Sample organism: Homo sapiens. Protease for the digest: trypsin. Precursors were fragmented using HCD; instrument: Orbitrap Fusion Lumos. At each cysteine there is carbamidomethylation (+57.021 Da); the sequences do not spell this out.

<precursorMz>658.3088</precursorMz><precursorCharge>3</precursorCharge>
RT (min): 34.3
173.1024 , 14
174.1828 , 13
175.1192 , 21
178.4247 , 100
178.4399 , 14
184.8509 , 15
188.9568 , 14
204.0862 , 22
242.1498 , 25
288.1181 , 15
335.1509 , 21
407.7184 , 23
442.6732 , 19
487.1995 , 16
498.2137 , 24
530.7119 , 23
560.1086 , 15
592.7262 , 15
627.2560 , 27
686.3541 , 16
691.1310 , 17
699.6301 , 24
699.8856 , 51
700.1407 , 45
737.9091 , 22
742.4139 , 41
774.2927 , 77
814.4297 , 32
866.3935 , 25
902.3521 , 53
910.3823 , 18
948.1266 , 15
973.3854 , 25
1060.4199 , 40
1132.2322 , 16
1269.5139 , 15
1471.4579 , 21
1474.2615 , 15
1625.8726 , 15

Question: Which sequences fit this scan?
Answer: IQKLESDVSAQM[Oxidation]EYCR
Confidence: 0.99

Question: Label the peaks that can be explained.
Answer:
175.1192: y1
242.1498: b2
335.1509: y2
407.7184: b7++
442.6732: y6-H2O++
487.1995: y7++
498.2137: y3
530.7119: y8++
627.2560: y4
774.2927: y5
814.4297: b7
866.3935: y14++
902.3521: y6
973.3854: y7
1060.4199: y8

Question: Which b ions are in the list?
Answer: b2 and b7.

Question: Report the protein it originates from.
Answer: Fibrinogen beta chain (FGB, P02675), residues 209 to 224.